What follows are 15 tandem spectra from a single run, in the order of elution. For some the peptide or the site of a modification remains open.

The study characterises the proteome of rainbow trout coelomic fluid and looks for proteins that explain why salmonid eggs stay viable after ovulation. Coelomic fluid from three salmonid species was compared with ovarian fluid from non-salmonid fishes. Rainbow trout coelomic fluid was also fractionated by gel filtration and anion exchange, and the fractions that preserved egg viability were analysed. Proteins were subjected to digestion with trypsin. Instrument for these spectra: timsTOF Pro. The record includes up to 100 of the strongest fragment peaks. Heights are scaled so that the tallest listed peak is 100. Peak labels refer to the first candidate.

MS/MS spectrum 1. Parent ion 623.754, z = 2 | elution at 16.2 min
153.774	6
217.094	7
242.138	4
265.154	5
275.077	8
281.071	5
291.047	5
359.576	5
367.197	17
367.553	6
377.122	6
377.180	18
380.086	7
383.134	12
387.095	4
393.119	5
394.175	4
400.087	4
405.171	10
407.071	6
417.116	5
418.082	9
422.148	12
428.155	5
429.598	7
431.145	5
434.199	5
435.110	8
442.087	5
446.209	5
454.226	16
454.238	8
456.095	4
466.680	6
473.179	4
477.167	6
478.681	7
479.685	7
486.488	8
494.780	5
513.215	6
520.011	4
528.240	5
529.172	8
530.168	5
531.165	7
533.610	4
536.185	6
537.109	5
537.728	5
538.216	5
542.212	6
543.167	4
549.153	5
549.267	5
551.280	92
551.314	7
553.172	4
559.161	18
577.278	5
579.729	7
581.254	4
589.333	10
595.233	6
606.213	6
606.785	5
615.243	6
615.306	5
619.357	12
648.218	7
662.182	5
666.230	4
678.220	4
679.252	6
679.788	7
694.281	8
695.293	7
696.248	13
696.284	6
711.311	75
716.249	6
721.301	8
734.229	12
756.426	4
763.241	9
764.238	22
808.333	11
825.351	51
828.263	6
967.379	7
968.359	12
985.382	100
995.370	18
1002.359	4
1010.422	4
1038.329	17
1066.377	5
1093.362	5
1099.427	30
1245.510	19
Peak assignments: [(275.077, "int(NC(+57.02))"), (367.197, "y3"), (422.148, "b3"), (435.110, "int(C(+57.02)NC(+57.02))"), (454.226, "y4"), (536.185, "b4"), (549.153, "int(NC(+57.02)NC(+57.02))"), (551.280, "y5"), (615.243, "parent-NH3²⁺"), (694.281, "y6-NH3"), (711.311, "y6"), (808.333, "y7-NH3"), (825.351, "y7"), (967.379, "y8-H2O"), (968.359, "y8-NH3"), (985.382, "y8"), (1099.427, "y9")]
Proposed sequence: FNC(+57.02)NC(+57.02)PSGYK
Posterior probability: 0.99
Next best: none close
Precursor neutral mass: 1245.493 Da | Order not fixed by the main ion series: G8-K10

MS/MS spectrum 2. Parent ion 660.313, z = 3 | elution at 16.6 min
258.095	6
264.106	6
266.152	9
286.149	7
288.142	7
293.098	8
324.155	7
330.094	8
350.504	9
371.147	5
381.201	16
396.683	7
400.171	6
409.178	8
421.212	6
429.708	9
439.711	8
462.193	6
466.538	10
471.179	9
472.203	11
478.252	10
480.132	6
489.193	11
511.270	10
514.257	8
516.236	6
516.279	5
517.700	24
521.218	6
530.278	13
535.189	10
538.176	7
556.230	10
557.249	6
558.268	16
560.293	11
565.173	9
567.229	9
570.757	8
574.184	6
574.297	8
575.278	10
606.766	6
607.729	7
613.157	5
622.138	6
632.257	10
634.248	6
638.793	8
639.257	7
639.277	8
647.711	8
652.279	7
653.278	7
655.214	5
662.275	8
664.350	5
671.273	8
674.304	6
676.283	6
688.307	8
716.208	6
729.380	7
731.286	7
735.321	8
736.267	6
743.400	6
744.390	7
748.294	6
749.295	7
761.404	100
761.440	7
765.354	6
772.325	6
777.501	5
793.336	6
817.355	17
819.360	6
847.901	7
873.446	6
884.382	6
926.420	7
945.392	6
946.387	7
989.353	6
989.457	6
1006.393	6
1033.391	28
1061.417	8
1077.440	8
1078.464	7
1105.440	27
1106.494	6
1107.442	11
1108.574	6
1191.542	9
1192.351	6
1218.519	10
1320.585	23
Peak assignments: [(381.201, "y7²⁺"), (400.171, "b6-H2O²⁺"), (409.178, "b6²⁺"), (478.252, "y4"), (489.193, "b7²⁺"), (517.700, "b8²⁺"), (560.293, "y5-NH3"), (664.350, "y6"), (671.273, "b5-NH3"), (688.307, "b5"), (743.400, "y7-H2O"), (761.404, "y7"), (817.355, "b6"), (1077.440, "a9"), (1105.440, "b9"), (1218.519, "b10")]
Proposed sequence: C(+57.02)IREEEC(+57.02)GALPSVHHGK
Posterior probability: 0.99
Next best: none close
Precursor neutral mass: 1977.917 Da | Order not fixed by the main ion series: C1-E5, S12-V13, H14-K17

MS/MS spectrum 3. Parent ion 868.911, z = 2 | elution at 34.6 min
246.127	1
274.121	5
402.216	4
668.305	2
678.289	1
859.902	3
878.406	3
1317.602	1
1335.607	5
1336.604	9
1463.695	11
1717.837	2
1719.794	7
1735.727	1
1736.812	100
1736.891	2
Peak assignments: [(246.127, "a2"), (274.121, "b2"), (402.216, "b3"), (668.305, "y11²⁺"), (678.289, "y5"), (859.902, "parent-H2O²⁺"), (878.406, "y7"), (1317.602, "b11"), (1335.607, "y11"), (1463.695, "y12"), (1736.812, "parent")]
Proposed sequence: C(+57.02)LKPC(+57.02)TVTVEEMNR
Posterior probability: 0.90
Next best: none close
Precursor neutral mass: 1735.807 Da | Order not fixed by the main ion series: C1-L2, P4-V7, T8-V9, M12-R14

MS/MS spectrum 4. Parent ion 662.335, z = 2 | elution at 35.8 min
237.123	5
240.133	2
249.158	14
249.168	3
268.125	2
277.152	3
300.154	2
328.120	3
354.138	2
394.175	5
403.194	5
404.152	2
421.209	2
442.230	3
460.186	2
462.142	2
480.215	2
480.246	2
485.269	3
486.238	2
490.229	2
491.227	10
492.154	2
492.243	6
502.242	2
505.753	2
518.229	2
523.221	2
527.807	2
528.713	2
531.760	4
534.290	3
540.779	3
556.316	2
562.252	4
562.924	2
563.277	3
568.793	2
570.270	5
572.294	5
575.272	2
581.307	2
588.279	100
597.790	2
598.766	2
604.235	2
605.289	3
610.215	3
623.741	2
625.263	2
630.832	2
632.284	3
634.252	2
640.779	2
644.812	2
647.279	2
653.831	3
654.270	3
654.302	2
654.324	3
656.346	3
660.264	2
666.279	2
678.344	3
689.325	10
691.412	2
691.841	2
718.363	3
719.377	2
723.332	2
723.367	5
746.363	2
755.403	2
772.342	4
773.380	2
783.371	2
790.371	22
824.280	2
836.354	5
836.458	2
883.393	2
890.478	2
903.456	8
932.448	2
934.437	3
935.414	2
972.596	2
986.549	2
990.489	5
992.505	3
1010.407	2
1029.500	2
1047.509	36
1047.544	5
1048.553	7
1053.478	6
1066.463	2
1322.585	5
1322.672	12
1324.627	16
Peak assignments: [(249.158, "a2"), (277.152, "b2"), (300.154, "int(TTP)"), (394.175, "y3"), (403.194, "b4-H2O"), (421.209, "b4"), (491.227, "y4"), (534.290, "b5"), (570.270, "y5-H2O"), (588.279, "y5"), (689.325, "y6"), (790.371, "y7"), (903.456, "y8"), (990.489, "y9"), (1029.500, "y10-H2O"), (1047.509, "y10")]
Proposed sequence: YIGSLTTPPC(+57.02)SK
Posterior probability: 0.99
Next best: none close
Precursor neutral mass: 1322.655 Da | Order not fixed by the main ion series: Y1-I2, C10-K12

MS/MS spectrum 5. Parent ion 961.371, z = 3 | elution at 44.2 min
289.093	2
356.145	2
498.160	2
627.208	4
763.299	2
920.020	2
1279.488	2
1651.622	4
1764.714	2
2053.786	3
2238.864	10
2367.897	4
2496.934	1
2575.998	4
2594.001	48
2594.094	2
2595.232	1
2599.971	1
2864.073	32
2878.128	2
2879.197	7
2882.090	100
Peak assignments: [(289.093, "b2"), (356.145, "int(PEE)"), (498.160, "b4-NH3"), (627.208, "b5-NH3"), (1279.488, "y11"), (1651.622, "y14"), (1764.714, "y15"), (2238.864, "y19"), (2367.897, "y20"), (2496.934, "y21"), (2575.998, "y22-H2O"), (2594.001, "y22"), (2882.090, "parent")]
Proposed sequence: QC(+57.02)PEEGEC(+57.02)QIQEDHC(+57.02)GDMFAC(+57.02)GPK
Posterior probability: 0.90
Next best: none close
Precursor neutral mass: 2881.091 Da | Order not fixed by the main ion series: Q1-C2, G6-Q9, Q11-D13, H14-K24

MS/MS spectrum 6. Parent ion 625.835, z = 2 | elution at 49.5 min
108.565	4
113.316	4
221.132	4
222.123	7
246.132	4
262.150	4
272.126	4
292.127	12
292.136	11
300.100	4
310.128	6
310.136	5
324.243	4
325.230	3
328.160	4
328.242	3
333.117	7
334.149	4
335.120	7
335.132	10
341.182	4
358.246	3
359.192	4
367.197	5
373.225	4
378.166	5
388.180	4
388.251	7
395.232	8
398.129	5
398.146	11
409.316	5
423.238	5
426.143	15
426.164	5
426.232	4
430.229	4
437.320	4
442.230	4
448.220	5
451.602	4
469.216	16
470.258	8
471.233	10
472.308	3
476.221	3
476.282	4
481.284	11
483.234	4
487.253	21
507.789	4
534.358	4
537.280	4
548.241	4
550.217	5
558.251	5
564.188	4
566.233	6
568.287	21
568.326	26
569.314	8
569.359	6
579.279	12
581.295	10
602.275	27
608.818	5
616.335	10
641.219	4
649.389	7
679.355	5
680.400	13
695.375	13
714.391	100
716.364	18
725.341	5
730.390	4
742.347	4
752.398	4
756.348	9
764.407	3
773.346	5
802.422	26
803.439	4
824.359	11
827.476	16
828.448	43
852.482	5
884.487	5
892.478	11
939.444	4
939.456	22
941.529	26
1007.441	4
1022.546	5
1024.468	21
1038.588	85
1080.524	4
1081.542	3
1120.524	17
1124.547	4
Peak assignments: [(292.127, "b3-H2O"), (310.136, "b3"), (341.182, "y3-H2O"), (359.192, "y3"), (470.258, "int(LIDQ)"), (487.253, "y4"), (568.326, "y10²⁺"), (602.275, "y5"), (649.389, "b6"), (680.400, "int(PILIDQ)"), (764.407, "b7"), (828.448, "y7"), (892.478, "b8"), (941.529, "y8"), (1038.588, "y9")]
Proposed sequence: DPPILIDQPDK
Posterior probability: 0.99
Next best: none close
Precursor neutral mass: 1249.655 Da | Order not fixed by the main ion series: P9-K11

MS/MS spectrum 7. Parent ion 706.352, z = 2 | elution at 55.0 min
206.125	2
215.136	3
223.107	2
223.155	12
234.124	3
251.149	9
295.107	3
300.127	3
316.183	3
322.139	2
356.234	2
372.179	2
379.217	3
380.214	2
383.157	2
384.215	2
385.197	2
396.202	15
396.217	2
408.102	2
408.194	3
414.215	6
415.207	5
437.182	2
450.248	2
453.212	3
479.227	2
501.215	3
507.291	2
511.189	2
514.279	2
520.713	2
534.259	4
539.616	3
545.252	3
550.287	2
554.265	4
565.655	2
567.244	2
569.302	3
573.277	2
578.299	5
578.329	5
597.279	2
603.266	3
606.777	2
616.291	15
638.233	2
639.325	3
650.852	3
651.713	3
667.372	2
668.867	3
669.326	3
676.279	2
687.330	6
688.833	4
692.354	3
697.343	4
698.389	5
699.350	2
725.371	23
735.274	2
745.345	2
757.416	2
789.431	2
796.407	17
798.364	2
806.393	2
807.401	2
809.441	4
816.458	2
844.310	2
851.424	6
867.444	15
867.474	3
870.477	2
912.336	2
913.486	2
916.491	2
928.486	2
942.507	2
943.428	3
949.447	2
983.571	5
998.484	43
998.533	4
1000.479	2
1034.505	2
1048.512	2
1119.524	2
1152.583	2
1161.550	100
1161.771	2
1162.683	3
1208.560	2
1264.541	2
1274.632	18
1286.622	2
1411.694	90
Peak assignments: [(223.155, "a2"), (251.149, "b2"), (396.202, "b3-H2O"), (408.194, "int(IYM)"), (414.215, "b3"), (437.182, "int(YMAA)"), (450.248, "y4"), (479.227, "int(IYMA)"), (545.252, "b4"), (578.299, "y5"), (616.291, "b5"), (687.330, "b6"), (697.343, "parent-H2O²⁺"), (725.371, "y6"), (796.407, "y7"), (867.444, "y8"), (998.484, "y9"), (1161.550, "y10"), (1274.632, "y11"), (1411.694, "parent")]
Proposed sequence: HIYMAAFQAGFR
Posterior probability: 0.99
Next best: none close
Precursor neutral mass: 1410.689 Da | Order not fixed by the main ion series: A9-R12

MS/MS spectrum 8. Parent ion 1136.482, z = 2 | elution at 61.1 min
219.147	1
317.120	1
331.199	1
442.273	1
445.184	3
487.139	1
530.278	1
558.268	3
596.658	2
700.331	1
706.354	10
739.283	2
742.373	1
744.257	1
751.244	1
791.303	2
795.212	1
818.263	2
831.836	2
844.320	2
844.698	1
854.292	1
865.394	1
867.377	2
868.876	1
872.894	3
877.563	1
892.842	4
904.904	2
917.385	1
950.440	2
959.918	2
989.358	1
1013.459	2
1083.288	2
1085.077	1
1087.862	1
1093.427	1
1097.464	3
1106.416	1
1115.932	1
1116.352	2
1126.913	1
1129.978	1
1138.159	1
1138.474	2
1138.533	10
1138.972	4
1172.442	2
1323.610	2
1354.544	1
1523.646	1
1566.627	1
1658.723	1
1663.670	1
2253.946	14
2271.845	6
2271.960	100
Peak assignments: [(445.184, "b4"), (530.278, "a5"), (558.268, "b5"), (706.354, "y5"), (1566.627, "b15"), (1663.670, "b16"), (2271.960, "parent")]
Proposed sequence: C(+57.02)NVALGTC(+57.02)EDSSGSQPWFEK
Posterior probability: 0.60
Next best: none close
Precursor neutral mass: 2270.949 Da

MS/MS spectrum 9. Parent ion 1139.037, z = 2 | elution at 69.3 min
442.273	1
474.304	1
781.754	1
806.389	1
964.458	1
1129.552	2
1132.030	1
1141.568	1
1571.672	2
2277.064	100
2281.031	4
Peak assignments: [(964.458, "y8"), (2277.064, "parent")]
Proposed sequence: HLYTLDGGDNINALC(+57.02)FSPNR
Posterior probability: 0.60
Next best: none close
Precursor neutral mass: 2276.059 Da

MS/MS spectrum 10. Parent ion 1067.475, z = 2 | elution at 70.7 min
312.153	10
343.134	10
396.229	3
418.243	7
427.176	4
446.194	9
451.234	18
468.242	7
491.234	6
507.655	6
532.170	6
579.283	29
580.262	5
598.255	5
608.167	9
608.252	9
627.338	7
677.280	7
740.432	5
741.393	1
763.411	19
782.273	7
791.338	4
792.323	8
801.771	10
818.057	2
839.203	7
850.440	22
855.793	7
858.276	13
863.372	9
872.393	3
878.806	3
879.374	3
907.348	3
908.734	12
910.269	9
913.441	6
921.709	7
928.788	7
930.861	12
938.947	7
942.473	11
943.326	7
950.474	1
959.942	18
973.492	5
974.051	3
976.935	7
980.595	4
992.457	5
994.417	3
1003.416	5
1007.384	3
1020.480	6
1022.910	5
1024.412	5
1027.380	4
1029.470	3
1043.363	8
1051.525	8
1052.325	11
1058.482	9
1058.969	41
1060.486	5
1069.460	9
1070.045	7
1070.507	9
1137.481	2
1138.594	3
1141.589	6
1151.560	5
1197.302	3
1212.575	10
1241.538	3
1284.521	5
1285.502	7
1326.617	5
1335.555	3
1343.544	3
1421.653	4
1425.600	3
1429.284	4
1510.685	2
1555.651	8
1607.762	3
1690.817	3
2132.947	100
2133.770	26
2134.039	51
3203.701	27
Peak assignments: [(312.153, "b3-H2O"), (427.176, "b4-H2O"), (451.234, "y3"), (579.283, "y4"), (580.262, "a5"), (608.252, "b5"), (677.280, "b6-H2O"), (763.411, "y6"), (850.440, "y7"), (1007.384, "b9-NH3"), (1024.412, "b9"), (1058.482, "parent-H2O²⁺"), (1058.969, "parent-NH3²⁺"), (1284.521, "b11"), (1421.653, "y12-H2O"), (1555.651, "b14")]
Proposed sequence: DTLDYSNNTMESAIQFER
Posterior probability: 0.90
Next best: none close
Precursor neutral mass: 2132.935 Da | Order not fixed by the main ion series: D1-Y5, S6-T9, M10-E11, A13-I14, F16-R18

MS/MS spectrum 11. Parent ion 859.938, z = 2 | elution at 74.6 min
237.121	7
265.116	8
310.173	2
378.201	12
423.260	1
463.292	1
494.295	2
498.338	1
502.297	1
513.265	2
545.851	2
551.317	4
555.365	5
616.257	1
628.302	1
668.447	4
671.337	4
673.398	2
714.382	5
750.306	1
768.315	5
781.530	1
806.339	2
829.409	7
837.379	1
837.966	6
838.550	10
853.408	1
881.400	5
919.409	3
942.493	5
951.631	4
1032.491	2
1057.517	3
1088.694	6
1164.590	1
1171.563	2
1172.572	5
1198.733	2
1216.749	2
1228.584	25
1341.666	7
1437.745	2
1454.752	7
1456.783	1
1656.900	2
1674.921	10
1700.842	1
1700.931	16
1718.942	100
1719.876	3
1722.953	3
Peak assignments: [(237.121, "a2"), (265.116, "b2"), (310.173, "y2"), (378.201, "b3"), (423.260, "y3"), (494.295, "y4"), (551.317, "y5"), (671.337, "y12²⁺"), (714.382, "y6"), (829.409, "y7"), (942.493, "y8"), (1057.517, "y9"), (1171.563, "y10"), (1228.584, "y11"), (1341.666, "y12"), (1454.752, "y13")]
Proposed sequence: TYLIGNDLDYGAIYK
Posterior probability: 0.99
Next best: none close
Precursor neutral mass: 1717.861 Da | Order not fixed by the main ion series: T1-Y2, Y14-K15

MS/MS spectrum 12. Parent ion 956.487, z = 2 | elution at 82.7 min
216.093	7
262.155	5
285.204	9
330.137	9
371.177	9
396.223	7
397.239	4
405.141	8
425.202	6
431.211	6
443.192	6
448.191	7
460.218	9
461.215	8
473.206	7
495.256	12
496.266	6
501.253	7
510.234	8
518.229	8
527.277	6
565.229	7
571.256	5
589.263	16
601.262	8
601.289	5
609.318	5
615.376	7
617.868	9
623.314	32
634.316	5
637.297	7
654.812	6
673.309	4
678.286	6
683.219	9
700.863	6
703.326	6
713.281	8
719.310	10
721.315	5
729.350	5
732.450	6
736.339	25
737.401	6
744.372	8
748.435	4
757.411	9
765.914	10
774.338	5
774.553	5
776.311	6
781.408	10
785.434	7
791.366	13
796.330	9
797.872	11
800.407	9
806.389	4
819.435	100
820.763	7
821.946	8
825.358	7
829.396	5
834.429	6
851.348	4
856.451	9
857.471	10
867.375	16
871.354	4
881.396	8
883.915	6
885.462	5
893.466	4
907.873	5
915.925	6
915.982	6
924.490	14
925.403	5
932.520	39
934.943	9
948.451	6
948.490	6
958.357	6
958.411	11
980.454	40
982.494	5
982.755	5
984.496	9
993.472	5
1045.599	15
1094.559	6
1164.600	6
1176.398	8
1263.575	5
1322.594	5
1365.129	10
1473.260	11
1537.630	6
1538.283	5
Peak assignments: [(396.223, "b4-CH4SO"), (405.141, "int(M(+15.99)QE)"), (443.192, "b4-NH3"), (460.218, "b4"), (495.256, "y4"), (571.256, "b5-H2O"), (589.263, "b5"), (623.314, "y6"), (719.310, "b6-NH3"), (736.339, "b6"), (819.435, "y8"), (867.375, "b7"), (924.490, "parent-CH4SO²⁺"), (932.520, "y9"), (980.454, "b8"), (1045.599, "y10")]
Proposed sequence: LAM(+15.99)QEFMILPVGASNFK
Posterior probability: 0.99
Next best: none close
Precursor neutral mass: 1910.959 Da | Order not fixed by the main ion series: L1-Q4, P10-V11, G12-A13, S14-K17

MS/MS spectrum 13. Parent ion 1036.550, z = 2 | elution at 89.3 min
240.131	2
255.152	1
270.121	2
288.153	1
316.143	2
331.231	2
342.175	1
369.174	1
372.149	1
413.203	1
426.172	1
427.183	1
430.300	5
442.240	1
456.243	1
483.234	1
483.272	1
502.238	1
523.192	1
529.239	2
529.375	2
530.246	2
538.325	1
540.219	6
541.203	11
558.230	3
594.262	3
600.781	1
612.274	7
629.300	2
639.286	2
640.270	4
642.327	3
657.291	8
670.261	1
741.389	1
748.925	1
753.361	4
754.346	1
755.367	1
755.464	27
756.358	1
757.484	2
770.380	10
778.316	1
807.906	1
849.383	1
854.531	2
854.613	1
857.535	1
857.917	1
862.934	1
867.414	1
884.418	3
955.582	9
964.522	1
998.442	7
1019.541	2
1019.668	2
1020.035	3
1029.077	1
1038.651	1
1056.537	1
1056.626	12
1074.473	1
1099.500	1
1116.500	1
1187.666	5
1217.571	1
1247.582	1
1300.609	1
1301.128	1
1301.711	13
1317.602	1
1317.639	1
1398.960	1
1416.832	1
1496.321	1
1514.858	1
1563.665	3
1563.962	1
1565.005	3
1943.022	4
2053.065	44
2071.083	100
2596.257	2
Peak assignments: [(331.231, "y3"), (426.172, "b4-NH3"), (430.300, "y4"), (529.375, "y5"), (538.325, "int(PEVVL)"), (540.219, "b5-H2O"), (541.203, "b5-NH3"), (558.230, "b5"), (629.300, "a6"), (639.286, "b6-H2O"), (640.270, "b6-NH3"), (657.291, "b6"), (748.925, "y14-NH3²⁺"), (753.361, "b7-NH3"), (755.464, "y7"), (770.380, "b7"), (854.531, "y8"), (884.418, "b8"), (955.582, "y9"), (998.442, "b9-NH3"), (1056.626, "y10"), (1116.500, "b10"), (1187.666, "y11"), (1217.571, "b11"), (1301.711, "y12"), (1943.022, "y18"), (2071.083, "parent")]
Proposed sequence: QWGADVINMTTVPEVVLAK picked at isotope +1
Posterior probability: 0.90
Next best: none close
Precursor neutral mass: 2071.085 Da (M+1 peak) | Order not fixed by the main ion series: W2-D5, P13-E14, L17-K19

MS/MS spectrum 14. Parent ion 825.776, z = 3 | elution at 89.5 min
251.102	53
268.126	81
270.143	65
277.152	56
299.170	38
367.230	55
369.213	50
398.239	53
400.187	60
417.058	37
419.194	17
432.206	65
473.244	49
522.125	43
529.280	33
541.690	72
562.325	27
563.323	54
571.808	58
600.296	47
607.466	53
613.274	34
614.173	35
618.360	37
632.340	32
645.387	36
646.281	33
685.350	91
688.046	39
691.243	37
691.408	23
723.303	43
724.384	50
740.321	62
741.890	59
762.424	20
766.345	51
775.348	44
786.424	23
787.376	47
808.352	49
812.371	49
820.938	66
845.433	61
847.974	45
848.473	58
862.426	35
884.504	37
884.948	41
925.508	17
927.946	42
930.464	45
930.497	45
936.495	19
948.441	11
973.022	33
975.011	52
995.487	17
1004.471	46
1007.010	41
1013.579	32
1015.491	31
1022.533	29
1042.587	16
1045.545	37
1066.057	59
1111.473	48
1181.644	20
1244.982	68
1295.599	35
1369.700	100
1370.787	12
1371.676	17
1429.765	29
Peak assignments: [(432.206, "b5"), (600.296, "b7-H2O"), (685.350, "y12²⁺"), (741.890, "y13²⁺"), (847.974, "y15²⁺"), (848.473, "y15²⁺ 13C"), (862.426, "b9-H2O"), (973.022, "y17²⁺"), (1022.533, "y18²⁺"), (1066.057, "y19²⁺"), (1369.700, "y12")]
Proposed sequence: GSSISVSYVIIPMTLGNHMIEVK
Posterior probability: 0.90
Next best: none close
Precursor neutral mass: 2474.306 Da | Order not fixed by the main ion series: G1-I4, S7-Y8, V9-I10, P12-K23

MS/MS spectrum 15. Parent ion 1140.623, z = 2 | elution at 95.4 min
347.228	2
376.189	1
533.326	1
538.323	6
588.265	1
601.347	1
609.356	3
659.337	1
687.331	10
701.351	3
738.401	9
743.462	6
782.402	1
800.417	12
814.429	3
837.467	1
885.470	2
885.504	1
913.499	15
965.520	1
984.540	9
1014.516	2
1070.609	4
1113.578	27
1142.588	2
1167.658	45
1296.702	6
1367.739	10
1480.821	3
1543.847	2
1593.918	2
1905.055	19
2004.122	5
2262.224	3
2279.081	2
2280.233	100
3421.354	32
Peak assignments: [(347.228, "y3"), (376.189, "b3"), (533.326, "y5"), (538.323, "int(PDVLI)"), (588.265, "b5"), (609.356, "int(PDVLIA)"), (659.337, "a6"), (687.331, "b6"), (743.462, "y7"), (782.402, "b7-H2O"), (800.417, "b7"), (885.504, "a8"), (913.499, "b8"), (984.540, "b9"), (1070.609, "y10"), (1113.578, "b10"), (1167.658, "y11"), (1296.702, "y12"), (1367.739, "y13"), (1480.821, "y14"), (1593.918, "y15"), (1905.055, "y18"), (2004.122, "y19"), (2280.233, "parent")]
Proposed sequence: FEVPDVLIAEPPTEPLSVLSK
Posterior probability: 0.99
Next best: none close
Precursor neutral mass: 2279.231 Da | Order not fixed by the main ion series: F1-E2, P4-D5, P12-E14, P15-L16, S17-V18, L19-K21